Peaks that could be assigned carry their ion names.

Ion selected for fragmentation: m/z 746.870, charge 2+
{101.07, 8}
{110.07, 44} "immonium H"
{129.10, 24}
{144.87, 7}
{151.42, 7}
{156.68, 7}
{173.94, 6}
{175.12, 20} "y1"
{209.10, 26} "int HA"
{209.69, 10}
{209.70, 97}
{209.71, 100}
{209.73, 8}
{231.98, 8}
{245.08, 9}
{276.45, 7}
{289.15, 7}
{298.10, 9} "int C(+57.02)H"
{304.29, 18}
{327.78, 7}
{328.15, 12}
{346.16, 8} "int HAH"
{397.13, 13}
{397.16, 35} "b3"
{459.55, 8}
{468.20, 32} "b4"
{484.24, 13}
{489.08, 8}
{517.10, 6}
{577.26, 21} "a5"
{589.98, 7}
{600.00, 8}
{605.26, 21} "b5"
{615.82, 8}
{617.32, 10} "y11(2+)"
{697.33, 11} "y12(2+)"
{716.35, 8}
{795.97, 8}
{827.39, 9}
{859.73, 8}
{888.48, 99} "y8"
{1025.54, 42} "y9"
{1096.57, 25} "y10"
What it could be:
1. VC(+57.02)HAHPTVSESLR (0.99)
PTMs: carbamidomethylation on C2; Formula: C62H101N21O20S; Calculated monoisotopic mass: 1491.7252 Da; Explained intensity: 48%; Backbone bonds with an ion: 6 of 12; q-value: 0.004; Measured neutral mass: 1491.725 Da; Order taken from the database: P6-L12

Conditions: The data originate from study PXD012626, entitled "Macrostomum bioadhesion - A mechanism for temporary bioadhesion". Sample: Macrostomum lignano. Conditions of this sample: strain: DV1. Protease: trypsin. MS/MS on Q Exactive, fragmentation by HCD.